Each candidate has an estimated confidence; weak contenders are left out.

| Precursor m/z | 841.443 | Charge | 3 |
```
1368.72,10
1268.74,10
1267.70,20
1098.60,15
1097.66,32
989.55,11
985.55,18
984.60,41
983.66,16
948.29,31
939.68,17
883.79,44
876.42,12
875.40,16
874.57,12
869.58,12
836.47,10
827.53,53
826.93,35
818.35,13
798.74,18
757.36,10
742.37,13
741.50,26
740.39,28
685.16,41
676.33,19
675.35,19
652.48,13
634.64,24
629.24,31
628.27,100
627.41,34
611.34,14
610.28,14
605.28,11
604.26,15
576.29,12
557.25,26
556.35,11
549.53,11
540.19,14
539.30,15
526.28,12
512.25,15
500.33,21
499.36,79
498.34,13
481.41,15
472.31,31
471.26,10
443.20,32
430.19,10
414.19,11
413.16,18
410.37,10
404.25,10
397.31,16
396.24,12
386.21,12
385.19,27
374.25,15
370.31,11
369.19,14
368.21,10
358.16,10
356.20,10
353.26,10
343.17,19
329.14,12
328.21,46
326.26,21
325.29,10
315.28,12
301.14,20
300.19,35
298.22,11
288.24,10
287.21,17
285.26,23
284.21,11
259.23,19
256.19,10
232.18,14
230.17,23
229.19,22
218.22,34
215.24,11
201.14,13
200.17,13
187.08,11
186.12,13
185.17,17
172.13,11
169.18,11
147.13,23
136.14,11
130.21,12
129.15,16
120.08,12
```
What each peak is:
- y1, 147.13
- y2, 218.22
- y5, 499.36
- y6, 627.41
- y8, 869.58
- y9, 984.60
- y10, 1097.66
- y10 2+, 549.53
- y12, 1267.70
- y12 2+, 634.64
- y13 2+, 685.16
- y15 2+, 798.74
- y16 2+, 826.93
- y17 2+, 883.79
- y18 2+, 948.29
- y19 2+, 983.66
- b3, 328.21
- b4, 443.20
- b5, 557.25
- b7, 757.36
- y1-H2O, 129.15
- y2-H2O, 200.17
- y2-NH3, 201.14
- b6-H2O, 610.28
- a3, 300.19
- b6 or b12 2+, 628.27
- y5 13C, 500.33
- y9 13C, 985.55
- y10 13C, 1098.60
- y12 13C, 1268.74
Top candidate: C(+39.99)AIDNAELGNLTGLLDEIKPAIAK
Match confidence: medium

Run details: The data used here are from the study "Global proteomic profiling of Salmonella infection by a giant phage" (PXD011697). Sample: Salmonella phage SPN3US. Recorded for this sample: material: cells; medium: M9CA medium with glucose. The proteins were cleaved with trypsin. The mass spectrometer used for acquisition was Orbitrap Fusion Lumos. Low-resolution MS/MS; allow 0.5 m/z on fragment masses.